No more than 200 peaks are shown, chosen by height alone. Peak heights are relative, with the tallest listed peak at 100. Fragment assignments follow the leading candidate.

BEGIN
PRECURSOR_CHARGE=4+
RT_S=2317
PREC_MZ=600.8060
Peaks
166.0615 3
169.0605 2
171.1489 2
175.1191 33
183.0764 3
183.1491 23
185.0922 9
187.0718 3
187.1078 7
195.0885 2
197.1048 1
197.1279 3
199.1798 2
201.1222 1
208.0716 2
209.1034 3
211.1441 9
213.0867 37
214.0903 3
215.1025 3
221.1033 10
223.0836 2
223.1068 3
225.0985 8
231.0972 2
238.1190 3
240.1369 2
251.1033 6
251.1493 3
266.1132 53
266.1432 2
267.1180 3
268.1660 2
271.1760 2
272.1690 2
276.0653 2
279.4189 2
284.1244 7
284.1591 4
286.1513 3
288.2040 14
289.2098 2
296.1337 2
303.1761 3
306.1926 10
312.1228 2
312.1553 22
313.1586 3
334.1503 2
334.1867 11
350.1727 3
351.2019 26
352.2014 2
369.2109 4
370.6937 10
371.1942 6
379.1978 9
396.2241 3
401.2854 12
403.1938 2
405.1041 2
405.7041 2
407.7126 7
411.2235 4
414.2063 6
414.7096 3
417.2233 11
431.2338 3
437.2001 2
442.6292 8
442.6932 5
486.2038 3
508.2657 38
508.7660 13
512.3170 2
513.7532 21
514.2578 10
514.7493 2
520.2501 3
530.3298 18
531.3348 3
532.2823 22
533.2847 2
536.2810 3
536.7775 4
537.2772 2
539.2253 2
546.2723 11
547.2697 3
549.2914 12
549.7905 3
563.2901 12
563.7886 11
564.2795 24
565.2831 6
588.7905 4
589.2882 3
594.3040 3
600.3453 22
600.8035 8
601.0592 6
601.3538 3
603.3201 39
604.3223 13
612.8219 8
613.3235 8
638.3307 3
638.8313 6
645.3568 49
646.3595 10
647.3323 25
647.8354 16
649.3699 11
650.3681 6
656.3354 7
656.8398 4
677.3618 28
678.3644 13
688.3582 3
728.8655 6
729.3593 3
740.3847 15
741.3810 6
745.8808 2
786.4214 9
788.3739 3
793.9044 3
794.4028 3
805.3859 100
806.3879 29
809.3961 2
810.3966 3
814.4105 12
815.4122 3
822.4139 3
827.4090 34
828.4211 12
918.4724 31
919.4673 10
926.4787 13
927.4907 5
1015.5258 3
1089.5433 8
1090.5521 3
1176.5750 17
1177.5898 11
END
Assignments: y1 at 175.1191; y2 at 303.1761; y3 at 431.2338; y4 at 532.2823; y5 at 603.3201; y6 at 740.3847; y6 2+ at 370.6937; y7 at 827.4090; y7 2+ at 414.2063; y8 at 926.4787; y9 at 1089.5433; y10 at 1176.5750; y10 2+ at 588.7905; y11 2+ at 638.3307; y14 2+ at 793.9044; b2 at 221.1033; b3 at 334.1867; b5 at 564.2795; b6 at 677.3618; b7 at 814.4105; b7 2+ at 407.7126; b9 2+ at 513.7532; b10 2+ at 563.2901; b11 2+ at 612.8219; b12 2+ at 656.3354; y2-NH3 at 286.1513; y7-H2O at 809.3961; b4-H2O at 417.2233; b5-H2O at 546.2723; b12-H2O 2+ at 647.3323; b13-H2O 2+ at 728.8655; a3 at 306.1926; a5 at 536.2810; a6 at 649.3699; a7 at 786.4214; precursor 4+ at 600.8035; int(SHA) at 296.1337; int(PDV) at 312.1553; int(VSY) at 350.1727; int(PDVV) at 411.2235; int(SYVS) at 437.2001; int(PDV) 13C at 313.1586; y6 2+ 13C at 371.1942; y7 2+ 13C at 414.7096; b9 2+ 13C at 514.2578; y4 13C at 533.2847; b10 2+ 13C at 563.7886; b5 13C at 565.2831; y10 2+ 13C at 589.2882; precursor 4+ 13C at 601.0592; y5 13C at 604.3223; b11 2+ 13C at 613.3235; b12-H2O 2+ 13C at 647.8354; a6 13C at 650.3681; b12 2+ 13C at 656.8398; b6 13C at 678.3644; y14 2+ 13C at 794.4028; b7 13C at 815.4122; y9 13C at 1090.5521
Proposed peptides:
1. (+26)-HGITELHPDVVSYVSHATQQR (80%)
Observed mass: 2399.195 Da

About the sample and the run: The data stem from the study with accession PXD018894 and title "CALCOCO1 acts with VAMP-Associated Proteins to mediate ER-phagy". Species: Homo sapiens. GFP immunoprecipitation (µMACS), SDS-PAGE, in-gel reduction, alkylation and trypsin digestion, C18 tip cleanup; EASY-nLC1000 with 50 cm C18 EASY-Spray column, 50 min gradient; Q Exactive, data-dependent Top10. Conditions of this sample: strain: Flp-In T-REx HEK293; material: cell lysate; genotype: stable expression of EGFP-CALCOCO1; treatment: bait: EGFP-CALCOCO1; extract: GFP immunoprecipitate. Digestion: trypsin. Fragmentation was carried out by HCD, with Q Exactive as the instrument.